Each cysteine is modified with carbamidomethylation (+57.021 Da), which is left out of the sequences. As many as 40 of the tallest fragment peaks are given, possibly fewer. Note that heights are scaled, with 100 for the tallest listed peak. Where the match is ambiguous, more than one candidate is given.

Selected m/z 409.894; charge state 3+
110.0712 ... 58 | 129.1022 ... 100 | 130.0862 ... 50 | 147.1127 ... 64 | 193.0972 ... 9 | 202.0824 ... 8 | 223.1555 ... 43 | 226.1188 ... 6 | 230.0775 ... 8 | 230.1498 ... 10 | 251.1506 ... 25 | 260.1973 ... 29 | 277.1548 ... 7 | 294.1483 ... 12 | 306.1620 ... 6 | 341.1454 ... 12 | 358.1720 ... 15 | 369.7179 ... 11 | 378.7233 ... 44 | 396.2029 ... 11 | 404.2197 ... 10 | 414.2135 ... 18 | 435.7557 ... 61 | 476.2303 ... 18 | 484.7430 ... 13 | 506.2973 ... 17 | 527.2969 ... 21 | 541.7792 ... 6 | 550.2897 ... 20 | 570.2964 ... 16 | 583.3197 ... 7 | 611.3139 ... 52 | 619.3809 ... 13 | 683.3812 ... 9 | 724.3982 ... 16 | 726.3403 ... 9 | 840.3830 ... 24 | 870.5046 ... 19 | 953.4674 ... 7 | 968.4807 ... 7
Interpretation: KNDPDRIEIK - confident
Modifications: none; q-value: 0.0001; Species: Dehalobacter restrictus; Measured neutral mass: 1226.660 Da
Peak labels: y1-H2O (129.10) | y1-NH3 (130.09) | y1 (147.11) | int ND-CO (202.08) | b2-NH3 (226.12) | int ND (230.08) | y2 (260.20) | b3-NH3 (341.15) | b3 (358.17) | precursor-NH3^3+ (404.22) | y7^2+ (435.76) | b8-NH3^2+ (476.23) | b8^2+ (484.74) | y9-NH3^2+ (541.78) | y9^2+ (550.29) | int PDRIE (611.31) | int PDRIEI (724.40) | y7 (870.50) | b8 (968.48)

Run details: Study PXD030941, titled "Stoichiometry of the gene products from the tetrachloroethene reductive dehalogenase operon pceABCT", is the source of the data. The sample was sourced from Dehalobacter restrictus. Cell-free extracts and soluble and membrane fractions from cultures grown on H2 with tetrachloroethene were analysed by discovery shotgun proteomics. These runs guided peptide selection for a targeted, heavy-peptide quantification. Proteolysis was carried out with trypsin. Mass spectrometer Orbitrap Exploris 480, fragmentation HCD.